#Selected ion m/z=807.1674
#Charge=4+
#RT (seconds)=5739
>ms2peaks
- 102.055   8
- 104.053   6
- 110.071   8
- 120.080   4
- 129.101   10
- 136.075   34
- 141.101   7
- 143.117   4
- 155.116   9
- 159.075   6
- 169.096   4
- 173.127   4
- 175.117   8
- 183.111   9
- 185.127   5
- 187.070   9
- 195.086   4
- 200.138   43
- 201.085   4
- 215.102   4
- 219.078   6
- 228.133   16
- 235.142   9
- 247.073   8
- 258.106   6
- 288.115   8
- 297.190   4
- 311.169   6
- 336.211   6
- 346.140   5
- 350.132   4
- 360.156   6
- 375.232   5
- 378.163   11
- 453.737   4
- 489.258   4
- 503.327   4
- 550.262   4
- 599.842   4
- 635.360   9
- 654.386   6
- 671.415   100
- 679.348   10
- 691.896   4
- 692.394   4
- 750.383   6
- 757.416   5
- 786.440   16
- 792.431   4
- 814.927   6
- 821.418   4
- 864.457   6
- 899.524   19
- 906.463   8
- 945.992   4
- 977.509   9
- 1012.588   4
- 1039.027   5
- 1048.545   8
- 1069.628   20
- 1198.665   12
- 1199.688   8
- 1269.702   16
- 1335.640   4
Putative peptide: NLTVGHGLNAATGEYVDMIAEGIIDPAKVTR
Assignment confidence: very strong, 99%
Modified residues: none; Formula: C140H229N39O46S; Monoisotopic mass: 3224.6500 Da; Mass error: -2.9 ppm; Share of listed intensity explained: 89%; Bond coverage: 21 of 30; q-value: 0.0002; Protein's organism: Streptomyces coelicolor; Stretches of unproven order: N1-L2, T3-G7, G13-E14, G22-I23, P26-A27, V29-T30
Marked peaks: y1 +R (175.12), y3 +VT (375.23), y4 +K (503.33), y6 +PA (671.42), y6 2+ (336.21), y7 +D (786.44), y8 +I (899.52), y10 +GI (1069.63), y11 +E (1198.67), y11 2+ (599.84), y12 +A (1269.70), y12 2+ (635.36), y13 2+ +I (691.90), y14 2+ +M (757.42), y15 2+ +D (814.93), y16 2+ +V (864.46), y17 2+ +Y (945.99), y19 2+ +GE (1039.03), y21 3+ +AT (750.38), b2 +NL (228.13), b7 (679.35), b8 +L (792.43), b9 +N (906.46), b9 2+ (453.74), b10 +A (977.51), b10 2+ (489.26), b11 +A (1048.55), b14 +TGE (1335.64), y6-NH3 (654.39), b3-H2O (311.17), a2 (200.14), internal-PA-CO (141.10), internal-TG (159.08), internal-PA (169.10), internal-IA (185.13), internal-GE (187.07), internal-GH (195.09), internal-AE (201.09), internal-VD (215.10), internal-DM-CO (219.08), internal-DM (247.07), internal-AEG (258.11), internal-TGE (288.12), internal-PAK (297.19), internal-VDM (346.14), internal-GEY (350.13), internal-DMI (360.16), internal-YVD (378.16), imm. E (102.06), imm. M (104.05), imm. H (110.07), imm. Y (136.08), y13 2+ isotope (692.39)

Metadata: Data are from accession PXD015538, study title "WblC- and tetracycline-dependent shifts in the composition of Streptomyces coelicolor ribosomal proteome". The sample under study is from Streptomyces coelicolor A3(2). Sample conditions: strain: A3(2); material: 70S ribosome fraction; genotype: wild type; treatment: untreated. Cleaved with trypsin. Acquired on Q Exactive with HCD.